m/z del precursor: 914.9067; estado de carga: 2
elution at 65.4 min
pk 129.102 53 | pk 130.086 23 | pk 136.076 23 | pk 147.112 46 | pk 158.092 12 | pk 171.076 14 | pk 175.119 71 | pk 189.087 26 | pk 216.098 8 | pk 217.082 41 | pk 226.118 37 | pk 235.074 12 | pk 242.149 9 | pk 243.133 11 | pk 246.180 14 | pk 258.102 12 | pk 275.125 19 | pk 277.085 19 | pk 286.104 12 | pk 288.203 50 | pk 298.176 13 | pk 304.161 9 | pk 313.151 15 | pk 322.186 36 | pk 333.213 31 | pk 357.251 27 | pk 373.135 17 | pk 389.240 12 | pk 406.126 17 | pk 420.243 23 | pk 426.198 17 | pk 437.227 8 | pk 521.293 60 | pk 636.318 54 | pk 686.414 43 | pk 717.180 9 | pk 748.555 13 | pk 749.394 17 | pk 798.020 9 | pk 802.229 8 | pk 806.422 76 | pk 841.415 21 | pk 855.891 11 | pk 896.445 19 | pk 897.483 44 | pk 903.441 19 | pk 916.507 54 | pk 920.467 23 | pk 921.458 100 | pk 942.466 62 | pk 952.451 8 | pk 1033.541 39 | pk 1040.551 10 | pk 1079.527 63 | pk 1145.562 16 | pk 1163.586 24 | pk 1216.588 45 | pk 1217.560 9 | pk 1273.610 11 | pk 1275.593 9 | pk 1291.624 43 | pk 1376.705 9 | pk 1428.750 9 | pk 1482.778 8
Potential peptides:
#1 SESSM[Oxidation]EELNGIDTSSVK - high, 99%
Molecular formula: C72H121N19O34S; Monoisotopic mass: 1827.8044 Da; Share of listed intensity explained: 39%; Backbone bonds with an ion: 12 of 16; Precursor neutral mass: 1827.799 Da
Interpreted peaks: 806.422 y8; 521.293 y5; 636.318 y6; 129.102 y1-H2O; 147.112 y1; 1291.624 y12; 217.082 b2; 1033.541 y10; 333.213 y3; 189.087 a2; 420.243 y4; 920.467 y9; 130.086 y1-NH3; 903.441 y9-NH3; 406.126 int(M[Oxidation]EE); 373.135 b4-H2O; 749.394 y7; 1145.562 y11-NH3; 246.180 y2; 286.104 b3-H2O; 1273.610 y12-H2O

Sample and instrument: Source organism: Schistosoma mansoni. Recorded for this sample: material: male posterior third (back end); time: adult, 45 days after mouse infection; sex: male. Enzyme used for proteolysis: trypsin.